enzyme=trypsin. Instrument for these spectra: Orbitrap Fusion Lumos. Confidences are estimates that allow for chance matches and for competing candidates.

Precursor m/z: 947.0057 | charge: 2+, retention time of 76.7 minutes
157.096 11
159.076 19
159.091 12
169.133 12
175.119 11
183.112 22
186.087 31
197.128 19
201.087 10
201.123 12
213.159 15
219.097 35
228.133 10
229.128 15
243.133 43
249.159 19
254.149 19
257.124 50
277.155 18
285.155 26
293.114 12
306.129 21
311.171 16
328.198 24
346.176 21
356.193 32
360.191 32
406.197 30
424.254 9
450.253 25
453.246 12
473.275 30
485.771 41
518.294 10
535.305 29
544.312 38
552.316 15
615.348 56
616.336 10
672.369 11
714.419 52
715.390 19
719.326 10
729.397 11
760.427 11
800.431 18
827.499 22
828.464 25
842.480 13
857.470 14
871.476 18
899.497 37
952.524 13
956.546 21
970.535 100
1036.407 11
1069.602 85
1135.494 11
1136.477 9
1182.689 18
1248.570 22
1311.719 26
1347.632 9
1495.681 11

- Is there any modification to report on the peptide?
  No reportable modification.

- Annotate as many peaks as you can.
  y2 = 219.097, y3 = 306.129, b2 = 157.096, b3 = 228.133, b4 = 285.155, b5 = 356.193, b6 = 453.246, b7 = 552.316, b9 = 828.464, b10 = 899.497, b11 = 970.535, b12 = 1069.602, b13 = 1182.689, b14 = 1311.719, y2-H2O = 201.087, b11-H2O = 952.524, a5 = 328.198, GAG internal = 186.087, GAGA internal = 257.124, PVY internal = 360.191, LEY internal = 406.197, PVYL internal = 473.275, PVYLA internal = 544.312, PVYLAA internal = 615.348

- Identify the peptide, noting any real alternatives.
  VGAGAPVYLAAVLEYLSAE
Conf.: very strong